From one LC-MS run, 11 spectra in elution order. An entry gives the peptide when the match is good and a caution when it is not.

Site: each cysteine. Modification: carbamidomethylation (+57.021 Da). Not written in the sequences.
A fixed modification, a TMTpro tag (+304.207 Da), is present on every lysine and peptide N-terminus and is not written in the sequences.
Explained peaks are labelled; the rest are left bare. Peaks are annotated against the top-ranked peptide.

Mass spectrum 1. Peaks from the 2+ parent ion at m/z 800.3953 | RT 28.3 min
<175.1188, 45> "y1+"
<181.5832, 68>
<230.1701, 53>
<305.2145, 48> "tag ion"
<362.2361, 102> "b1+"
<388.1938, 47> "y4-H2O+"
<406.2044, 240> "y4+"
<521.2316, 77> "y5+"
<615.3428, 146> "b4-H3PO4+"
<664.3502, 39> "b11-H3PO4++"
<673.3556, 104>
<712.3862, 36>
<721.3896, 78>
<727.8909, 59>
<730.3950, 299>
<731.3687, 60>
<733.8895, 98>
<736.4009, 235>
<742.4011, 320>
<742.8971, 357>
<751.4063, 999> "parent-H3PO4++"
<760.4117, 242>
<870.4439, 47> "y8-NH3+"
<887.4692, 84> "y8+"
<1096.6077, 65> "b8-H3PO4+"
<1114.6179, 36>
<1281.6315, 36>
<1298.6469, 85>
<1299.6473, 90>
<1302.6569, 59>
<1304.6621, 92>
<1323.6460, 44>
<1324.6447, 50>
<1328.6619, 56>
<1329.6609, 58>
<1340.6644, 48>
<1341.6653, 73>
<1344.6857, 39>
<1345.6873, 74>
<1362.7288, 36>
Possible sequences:
1) GPSS(+79.97)PLRDSSGR (85%)
2) GPS(+79.97)SPLRDSSGR (15%)
Error: +1.4 ppm
Backbone bonds with an ion: 5 of 11
Protein's organism: Plasmodium falciparum
Order taken from the database: P2-S4, P5-R7, S9-G11

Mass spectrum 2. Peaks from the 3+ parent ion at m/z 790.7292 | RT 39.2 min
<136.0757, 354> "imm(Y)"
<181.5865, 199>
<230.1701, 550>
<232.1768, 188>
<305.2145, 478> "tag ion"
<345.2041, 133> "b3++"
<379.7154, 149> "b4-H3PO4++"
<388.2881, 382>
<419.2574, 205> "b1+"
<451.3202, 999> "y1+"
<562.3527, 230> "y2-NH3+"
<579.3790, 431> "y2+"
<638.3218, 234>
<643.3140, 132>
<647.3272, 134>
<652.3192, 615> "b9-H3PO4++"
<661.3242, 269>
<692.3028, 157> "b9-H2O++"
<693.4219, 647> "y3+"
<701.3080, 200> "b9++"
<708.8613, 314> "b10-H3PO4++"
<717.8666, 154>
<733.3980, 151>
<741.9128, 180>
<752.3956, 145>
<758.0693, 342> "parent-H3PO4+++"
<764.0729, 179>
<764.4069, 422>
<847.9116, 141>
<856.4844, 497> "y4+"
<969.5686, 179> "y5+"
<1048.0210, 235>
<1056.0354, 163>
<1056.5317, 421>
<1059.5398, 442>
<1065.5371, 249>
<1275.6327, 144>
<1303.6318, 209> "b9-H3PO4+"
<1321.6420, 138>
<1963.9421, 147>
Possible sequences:
1) NNRS(+79.97)NTNSELYNQK (85%)
2) NNRSNT(+79.97)NSELYNQK (5%)
3) NNRSNTNS(+79.97)ELYNQK (5%)
Error: +1.5 ppm
Backbone bonds with an ion: 7 of 13
Protein's organism: Plasmodium falciparum
Order taken from the database: N2-R3, S4-E9

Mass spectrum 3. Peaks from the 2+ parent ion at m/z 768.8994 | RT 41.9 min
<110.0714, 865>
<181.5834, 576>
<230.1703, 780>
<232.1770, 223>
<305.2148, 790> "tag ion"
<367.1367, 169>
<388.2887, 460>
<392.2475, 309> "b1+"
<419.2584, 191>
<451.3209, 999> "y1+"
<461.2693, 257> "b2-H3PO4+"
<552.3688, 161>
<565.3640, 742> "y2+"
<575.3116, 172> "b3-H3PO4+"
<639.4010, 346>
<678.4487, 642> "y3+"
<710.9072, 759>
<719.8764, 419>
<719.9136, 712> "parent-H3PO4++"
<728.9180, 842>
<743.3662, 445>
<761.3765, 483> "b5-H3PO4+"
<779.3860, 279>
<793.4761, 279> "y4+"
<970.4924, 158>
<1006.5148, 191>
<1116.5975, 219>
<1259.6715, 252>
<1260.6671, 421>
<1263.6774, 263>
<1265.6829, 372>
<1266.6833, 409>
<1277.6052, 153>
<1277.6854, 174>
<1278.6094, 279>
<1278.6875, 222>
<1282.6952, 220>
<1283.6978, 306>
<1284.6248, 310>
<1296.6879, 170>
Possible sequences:
1) SS(+79.97)NADINK (98%)
Error: +0.0 ppm
Backbone bonds with an ion: 5 of 7
Protein's organism: Plasmodium falciparum
Order taken from the database: S2-A4

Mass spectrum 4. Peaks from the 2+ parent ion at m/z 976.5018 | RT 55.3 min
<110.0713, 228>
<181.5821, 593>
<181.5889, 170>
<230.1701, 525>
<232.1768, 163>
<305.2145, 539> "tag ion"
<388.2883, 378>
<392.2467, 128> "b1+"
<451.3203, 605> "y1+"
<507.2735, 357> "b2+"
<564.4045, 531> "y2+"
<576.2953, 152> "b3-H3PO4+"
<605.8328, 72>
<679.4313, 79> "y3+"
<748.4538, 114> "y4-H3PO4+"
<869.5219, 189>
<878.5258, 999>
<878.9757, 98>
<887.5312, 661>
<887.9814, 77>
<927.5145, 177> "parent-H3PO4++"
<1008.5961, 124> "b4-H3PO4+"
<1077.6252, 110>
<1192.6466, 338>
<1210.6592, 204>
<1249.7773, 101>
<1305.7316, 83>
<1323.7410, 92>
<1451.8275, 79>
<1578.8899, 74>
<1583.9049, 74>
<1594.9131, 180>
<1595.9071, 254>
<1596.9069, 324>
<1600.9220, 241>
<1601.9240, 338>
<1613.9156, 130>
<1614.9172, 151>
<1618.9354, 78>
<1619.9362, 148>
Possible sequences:
1) SDS(+79.97)KS(+79.97)DIK (99%)
Error: +0.2 ppm
Backbone bonds with an ion: 5 of 7
Protein's organism: Plasmodium falciparum
Order taken from the database: S3-S5

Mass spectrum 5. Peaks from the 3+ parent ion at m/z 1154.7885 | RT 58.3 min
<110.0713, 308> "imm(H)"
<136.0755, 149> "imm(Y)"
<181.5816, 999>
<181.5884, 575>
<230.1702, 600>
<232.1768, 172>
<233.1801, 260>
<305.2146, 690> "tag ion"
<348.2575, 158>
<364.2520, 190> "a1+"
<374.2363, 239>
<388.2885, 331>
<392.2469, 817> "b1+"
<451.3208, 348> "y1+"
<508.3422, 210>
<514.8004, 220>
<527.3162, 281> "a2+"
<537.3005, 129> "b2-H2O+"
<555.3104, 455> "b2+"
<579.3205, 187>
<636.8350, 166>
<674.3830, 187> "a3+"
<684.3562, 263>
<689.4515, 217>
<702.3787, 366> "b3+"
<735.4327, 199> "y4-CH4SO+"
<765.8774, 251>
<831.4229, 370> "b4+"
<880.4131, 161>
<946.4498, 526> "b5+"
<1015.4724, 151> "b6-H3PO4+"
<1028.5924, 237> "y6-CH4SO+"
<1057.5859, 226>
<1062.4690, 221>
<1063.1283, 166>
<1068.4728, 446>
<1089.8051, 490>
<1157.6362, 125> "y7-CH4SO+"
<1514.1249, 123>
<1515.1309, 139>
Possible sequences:
1) SYFEDS(+79.97)ES(+79.97)DDNDEEDEHRNSM(+15.99)K (45%)
2) SYFEDSES(+79.97)DDNDEEDEHRNS(+79.97)M(+15.99)K (25%)
3) SYFEDS(+79.97)ESDDNDEEDEHRNS(+79.97)M(+15.99)K (20%)
Protein's organism: Plasmodium falciparum

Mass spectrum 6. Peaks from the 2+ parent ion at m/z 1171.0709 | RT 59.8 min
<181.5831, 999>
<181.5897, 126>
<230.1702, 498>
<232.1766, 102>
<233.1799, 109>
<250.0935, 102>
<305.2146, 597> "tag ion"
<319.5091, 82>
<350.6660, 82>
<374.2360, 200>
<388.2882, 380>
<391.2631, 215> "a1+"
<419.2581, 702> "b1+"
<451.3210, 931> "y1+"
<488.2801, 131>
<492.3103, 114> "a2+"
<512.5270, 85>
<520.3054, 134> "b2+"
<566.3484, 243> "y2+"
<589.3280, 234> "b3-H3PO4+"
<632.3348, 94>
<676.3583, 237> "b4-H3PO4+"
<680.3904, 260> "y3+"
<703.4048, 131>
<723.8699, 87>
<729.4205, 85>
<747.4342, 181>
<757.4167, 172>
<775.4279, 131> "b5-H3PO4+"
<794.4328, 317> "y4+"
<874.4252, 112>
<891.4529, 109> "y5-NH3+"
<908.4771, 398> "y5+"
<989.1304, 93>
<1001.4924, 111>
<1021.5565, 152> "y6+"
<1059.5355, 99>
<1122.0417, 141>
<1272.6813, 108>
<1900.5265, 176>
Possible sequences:
1) NTS(+79.97)SVM(+15.99)SNVINNNDK (50%)
2) NTSS(+79.97)VM(+15.99)SNVINNNDK (40%)
3) NTSSVM(+15.99)S(+79.97)NVINNNDK (5%)
Protein's organism: Plasmodium falciparum

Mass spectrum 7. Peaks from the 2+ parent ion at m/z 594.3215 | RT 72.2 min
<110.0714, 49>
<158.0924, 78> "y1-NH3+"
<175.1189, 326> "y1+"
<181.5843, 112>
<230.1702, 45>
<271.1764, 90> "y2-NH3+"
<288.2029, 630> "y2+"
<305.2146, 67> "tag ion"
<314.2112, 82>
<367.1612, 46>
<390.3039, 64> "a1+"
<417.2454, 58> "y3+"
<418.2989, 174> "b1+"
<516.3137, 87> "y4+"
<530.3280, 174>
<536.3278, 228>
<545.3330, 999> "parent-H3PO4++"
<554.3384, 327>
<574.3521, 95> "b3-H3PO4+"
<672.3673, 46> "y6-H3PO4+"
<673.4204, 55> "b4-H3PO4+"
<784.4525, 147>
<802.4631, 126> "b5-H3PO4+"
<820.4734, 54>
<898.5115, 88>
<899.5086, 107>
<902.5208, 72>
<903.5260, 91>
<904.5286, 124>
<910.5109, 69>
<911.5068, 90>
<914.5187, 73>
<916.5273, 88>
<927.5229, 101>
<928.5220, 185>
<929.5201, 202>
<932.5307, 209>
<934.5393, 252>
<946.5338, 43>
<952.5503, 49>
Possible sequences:
1) LSS(+79.97)VELR (70%)
2) LS(+79.97)SVELR (30%)
Protein's organism: Plasmodium falciparum

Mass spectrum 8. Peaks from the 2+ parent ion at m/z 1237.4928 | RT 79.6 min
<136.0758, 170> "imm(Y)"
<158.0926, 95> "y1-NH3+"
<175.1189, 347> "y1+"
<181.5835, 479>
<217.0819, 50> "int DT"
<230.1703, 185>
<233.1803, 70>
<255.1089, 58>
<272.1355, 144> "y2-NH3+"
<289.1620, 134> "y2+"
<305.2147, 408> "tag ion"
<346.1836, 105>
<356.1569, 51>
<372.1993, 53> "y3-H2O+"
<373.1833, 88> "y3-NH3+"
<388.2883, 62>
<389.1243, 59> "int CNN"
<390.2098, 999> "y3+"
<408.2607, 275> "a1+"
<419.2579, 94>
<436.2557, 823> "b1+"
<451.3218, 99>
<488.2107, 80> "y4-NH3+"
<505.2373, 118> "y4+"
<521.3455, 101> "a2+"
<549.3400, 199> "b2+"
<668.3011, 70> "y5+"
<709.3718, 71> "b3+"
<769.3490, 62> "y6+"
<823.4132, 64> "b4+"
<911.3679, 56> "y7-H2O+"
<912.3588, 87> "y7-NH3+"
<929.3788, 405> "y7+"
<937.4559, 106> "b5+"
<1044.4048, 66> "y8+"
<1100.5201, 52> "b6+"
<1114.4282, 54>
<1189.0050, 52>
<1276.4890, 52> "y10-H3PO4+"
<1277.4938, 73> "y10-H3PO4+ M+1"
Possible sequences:
1) MICNNYYS(+79.97)DCTYDTNR (98%)
Error: +0.0 ppm
Backbone bonds with an ion: 14 of 15
Protein's organism: Plasmodium falciparum
Order taken from the database: Y7-S8

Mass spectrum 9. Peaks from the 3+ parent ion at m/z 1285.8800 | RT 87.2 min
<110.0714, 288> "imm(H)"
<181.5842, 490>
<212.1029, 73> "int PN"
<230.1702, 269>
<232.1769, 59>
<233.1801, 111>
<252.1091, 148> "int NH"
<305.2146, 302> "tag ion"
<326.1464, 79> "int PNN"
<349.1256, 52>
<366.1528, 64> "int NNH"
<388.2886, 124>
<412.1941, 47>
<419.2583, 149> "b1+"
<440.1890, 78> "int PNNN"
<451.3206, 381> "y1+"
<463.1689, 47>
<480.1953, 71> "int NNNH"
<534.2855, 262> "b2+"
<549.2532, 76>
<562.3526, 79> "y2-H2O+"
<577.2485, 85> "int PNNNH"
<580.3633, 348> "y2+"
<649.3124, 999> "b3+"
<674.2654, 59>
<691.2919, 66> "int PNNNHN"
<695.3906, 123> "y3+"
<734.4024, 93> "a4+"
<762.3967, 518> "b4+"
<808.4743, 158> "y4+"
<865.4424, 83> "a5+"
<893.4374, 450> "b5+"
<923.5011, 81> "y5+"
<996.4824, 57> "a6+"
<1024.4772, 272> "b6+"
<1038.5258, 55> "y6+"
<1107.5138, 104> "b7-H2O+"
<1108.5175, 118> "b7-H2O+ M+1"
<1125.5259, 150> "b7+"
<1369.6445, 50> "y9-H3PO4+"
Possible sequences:
1) NDDIMMTPNNNHNNNTEDFS(+79.97)DDDLDEK (95%)
Error: +0.3 ppm
Backbone bonds with an ion: 13 of 26
Protein's organism: Plasmodium falciparum
Order taken from the database: P8-D21

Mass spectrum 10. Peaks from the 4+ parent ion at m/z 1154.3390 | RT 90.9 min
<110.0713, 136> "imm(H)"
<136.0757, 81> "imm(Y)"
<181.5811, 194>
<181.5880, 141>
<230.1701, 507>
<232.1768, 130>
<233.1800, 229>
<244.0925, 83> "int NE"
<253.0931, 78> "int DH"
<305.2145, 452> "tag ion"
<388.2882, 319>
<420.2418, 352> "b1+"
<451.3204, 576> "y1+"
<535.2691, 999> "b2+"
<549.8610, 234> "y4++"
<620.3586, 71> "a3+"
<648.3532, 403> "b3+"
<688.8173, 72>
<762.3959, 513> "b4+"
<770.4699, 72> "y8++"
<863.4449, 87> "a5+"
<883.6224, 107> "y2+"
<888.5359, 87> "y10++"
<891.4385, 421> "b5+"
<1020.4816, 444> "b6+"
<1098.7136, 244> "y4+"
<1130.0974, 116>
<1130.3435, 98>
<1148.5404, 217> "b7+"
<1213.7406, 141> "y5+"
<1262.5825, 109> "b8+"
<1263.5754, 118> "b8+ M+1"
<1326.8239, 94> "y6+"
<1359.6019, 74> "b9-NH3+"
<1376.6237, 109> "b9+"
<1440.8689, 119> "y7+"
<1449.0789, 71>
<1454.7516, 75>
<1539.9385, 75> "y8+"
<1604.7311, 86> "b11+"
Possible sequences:
1) DDINEEQNNIDEIYKS(+79.97)DDHVVNLDNTKK (95%)
Error: -0.3 ppm
Backbone bonds with an ion: 18 of 27
Protein's organism: Plasmodium falciparum
Order taken from the database: I10-D11, E12-D18, H19-V20, N25-T26

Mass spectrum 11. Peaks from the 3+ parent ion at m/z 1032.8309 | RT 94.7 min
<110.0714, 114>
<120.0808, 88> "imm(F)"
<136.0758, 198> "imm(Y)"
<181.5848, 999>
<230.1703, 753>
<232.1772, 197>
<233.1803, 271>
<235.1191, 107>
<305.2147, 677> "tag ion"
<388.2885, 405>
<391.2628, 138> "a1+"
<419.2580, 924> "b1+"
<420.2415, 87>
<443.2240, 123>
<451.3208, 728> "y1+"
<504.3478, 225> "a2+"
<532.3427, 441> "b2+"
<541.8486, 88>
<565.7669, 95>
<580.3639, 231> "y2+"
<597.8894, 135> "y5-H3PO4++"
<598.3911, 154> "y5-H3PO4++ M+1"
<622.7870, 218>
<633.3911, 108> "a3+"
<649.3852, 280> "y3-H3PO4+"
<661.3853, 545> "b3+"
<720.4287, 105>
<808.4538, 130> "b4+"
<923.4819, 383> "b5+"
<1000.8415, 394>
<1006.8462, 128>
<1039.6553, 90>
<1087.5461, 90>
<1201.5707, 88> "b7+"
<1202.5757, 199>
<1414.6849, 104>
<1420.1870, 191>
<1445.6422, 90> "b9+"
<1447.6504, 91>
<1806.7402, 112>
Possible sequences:
1) NIEFDYDEDDEDLKS(+79.97)EK (99%)
Error: +0.9 ppm
Backbone bonds with an ion: 9 of 16
Protein's organism: Plasmodium falciparum
Order taken from the database: Y6-D7, E8-D9, D10-S15

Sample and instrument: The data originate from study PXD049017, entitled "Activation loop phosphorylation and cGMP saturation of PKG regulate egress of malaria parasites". organism=Plasmodium falciparum 3D7. Saponin-lysed schizonts, urea extraction, LysC/trypsin digestion, TMTpro 18-plex labelling, SMOAC (TiO2 and Fe-NTA) phosphopeptide enrichment, high-pH reversed-phase fractionation; nanoLC on 50 cm EASY-Spray column, Orbitrap DDA with HCD MS2 and SPS MS3. Sample conditions: strain: 3D7; material: schizonts; treatment: compound 2 for 2 h then washout for 15 min; extract: phosphopeptides (SMOAC TiO2 and Fe-NTA), high pH reversed-phase fraction; tmt mix: PKG-GFP control, pkg T695A and pkg T695E lines (rapamycin treated), 3 biological x 2 technical replicates; fraction: 4. Proteolysis was carried out with trypsin. Mass spectrometer: Orbitrap Eclipse. Fragmentation method: HCD.